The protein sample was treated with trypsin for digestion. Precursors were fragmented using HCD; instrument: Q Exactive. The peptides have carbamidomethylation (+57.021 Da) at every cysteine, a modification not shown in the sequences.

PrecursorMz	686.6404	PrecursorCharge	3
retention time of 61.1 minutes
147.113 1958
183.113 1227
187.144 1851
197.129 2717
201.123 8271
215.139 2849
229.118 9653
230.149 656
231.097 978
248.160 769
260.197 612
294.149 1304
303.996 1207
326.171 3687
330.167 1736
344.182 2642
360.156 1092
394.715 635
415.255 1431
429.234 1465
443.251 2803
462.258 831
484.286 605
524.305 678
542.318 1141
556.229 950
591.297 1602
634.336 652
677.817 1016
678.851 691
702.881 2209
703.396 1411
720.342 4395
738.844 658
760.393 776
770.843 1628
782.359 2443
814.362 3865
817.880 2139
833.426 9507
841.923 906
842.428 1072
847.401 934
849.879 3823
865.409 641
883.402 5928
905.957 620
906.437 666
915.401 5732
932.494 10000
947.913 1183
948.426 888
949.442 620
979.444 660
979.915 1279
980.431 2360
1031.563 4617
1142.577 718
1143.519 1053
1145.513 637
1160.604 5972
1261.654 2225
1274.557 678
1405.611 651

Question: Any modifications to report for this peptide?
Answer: Yes, modified as follows: oxidation on M17.

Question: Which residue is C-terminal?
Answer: It is lysine (K).

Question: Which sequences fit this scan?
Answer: VEMASGEERAEALEMMM[+15.9949]K
Confidence: probable, 90%

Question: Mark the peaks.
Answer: 147.113 y1+; 294.149 y2+; 556.229 y4+; 677.817 y11++; 770.843 y13++; 814.362 y14++; 849.879 y15++; 915.401 y16++; 979.915 y17++; 229.118 b2+; 360.156 b3+; 230.149 y2-CH4SO+; 980.431 y8-H2O+; 738.844 y13-CH4SO++; 782.359 y14-CH4SO++; 817.880 y15-CH4SO++; 883.402 y16-CH4SO++; 201.123 a2+

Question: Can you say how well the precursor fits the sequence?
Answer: Calc. m/z 686.6385, error +2.7 ppm.

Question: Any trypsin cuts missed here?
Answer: 1 in total, after R9.